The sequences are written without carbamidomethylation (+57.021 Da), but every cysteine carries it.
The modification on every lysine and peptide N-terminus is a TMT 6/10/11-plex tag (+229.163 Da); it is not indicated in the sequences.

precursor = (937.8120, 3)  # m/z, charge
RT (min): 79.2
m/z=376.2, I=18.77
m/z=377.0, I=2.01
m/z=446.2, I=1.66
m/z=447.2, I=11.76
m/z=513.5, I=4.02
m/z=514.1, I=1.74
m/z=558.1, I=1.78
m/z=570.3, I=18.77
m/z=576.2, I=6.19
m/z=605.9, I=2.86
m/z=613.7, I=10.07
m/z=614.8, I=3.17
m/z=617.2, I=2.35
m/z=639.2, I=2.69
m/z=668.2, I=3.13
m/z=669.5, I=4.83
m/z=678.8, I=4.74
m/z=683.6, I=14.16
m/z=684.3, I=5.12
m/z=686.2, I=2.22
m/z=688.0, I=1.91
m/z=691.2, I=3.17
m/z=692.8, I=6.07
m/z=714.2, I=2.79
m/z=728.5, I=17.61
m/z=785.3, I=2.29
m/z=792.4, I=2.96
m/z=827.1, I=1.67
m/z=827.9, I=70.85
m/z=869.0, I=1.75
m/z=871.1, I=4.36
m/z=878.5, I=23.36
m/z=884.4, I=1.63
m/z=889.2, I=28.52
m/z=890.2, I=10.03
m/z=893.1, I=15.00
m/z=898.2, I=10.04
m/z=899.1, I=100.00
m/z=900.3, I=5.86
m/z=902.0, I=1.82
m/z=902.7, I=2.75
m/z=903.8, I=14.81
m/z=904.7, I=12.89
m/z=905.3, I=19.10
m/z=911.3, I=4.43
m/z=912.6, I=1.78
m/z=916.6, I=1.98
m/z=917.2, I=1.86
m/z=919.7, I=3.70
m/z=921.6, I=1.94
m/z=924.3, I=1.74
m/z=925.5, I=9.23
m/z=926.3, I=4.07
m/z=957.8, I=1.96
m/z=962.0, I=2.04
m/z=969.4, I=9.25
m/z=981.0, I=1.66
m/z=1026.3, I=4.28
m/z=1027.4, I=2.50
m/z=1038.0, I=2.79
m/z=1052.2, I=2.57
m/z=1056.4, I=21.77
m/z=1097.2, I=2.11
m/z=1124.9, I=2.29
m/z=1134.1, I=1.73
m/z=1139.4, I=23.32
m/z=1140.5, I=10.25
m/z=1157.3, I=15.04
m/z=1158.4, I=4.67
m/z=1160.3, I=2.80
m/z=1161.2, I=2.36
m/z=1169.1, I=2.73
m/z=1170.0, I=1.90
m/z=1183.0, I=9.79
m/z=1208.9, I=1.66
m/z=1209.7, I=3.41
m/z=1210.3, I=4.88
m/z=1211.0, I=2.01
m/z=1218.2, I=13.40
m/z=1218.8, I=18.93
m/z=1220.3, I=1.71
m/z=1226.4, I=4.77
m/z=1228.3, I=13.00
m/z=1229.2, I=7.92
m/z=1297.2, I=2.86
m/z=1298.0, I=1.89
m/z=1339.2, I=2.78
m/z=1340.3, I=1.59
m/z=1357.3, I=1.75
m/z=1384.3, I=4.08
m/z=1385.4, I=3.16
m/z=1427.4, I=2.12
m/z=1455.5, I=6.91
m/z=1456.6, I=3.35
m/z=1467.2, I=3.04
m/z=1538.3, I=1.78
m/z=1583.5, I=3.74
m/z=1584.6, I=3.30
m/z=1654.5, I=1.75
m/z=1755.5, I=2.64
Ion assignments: 376.2 -> y1 +K; 447.2 -> y2 +A; 576.2 -> y3 +E; 691.2 -> y4 +D; 889.2 -> y6 +PT; 1056.4 -> y7 +S(ph); 1157.3 -> y8 +T; 1228.3 -> y9 +A; 678.8 -> y10++ +Q; 1427.4 -> y11 +A; 893.1 -> y15++; 785.3 -> b5; 898.2 -> b6 +I; 969.4 -> b7 +A; 1026.3 -> b8 +G; 1139.4 -> b9 +I; 1226.4 -> b10 +S; 613.7 -> b10++; 692.8 -> b12++ +SA; 1455.5 -> b13 +A; 728.5 -> b13++; 1583.5 -> b14 +Q; 827.9 -> b15++ +A; 878.5 -> b16++ +T; 1183.0 -> b21++; 683.6 -> b12-H2O++; 686.2 -> a4; 570.3 -> b9++ or y8-H2O++; 1218.2 -> b22++ or y22-H2O++; 905.3 -> precursor-H3PO4+++; 377.0 -> y1 13C; 890.2 -> y6 13C; 1027.4 -> b8 13C; 1140.5 -> b9 13C; 1158.4 -> y8 13C; 1229.2 -> y9 13C; 1456.6 -> b13 13C; 1584.6 -> b14 13C
Suggested sequence: QVQEAIAGISSAAQATS(ph)PTDEAK - very high
Modified residues: phosphorylation on S17; Theoretical neutral mass: 2810.4105 Da; Explained intensity: 60%; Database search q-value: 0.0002; Protein match: Catenin alpha-2 (Ctnna2, Q61301); Species: Mus musculus; Neutral mass: 2810.414 Da; Residues the ladder does not order: Q1-A5, S11-A12, P18-T19

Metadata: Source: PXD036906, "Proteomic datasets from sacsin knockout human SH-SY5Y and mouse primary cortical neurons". Organism(s): Mus musculus. Enzymatic digestion was performed using trypsin. Precursors were fragmented using CID. Fragment m/z values are accurate only to about 0.5.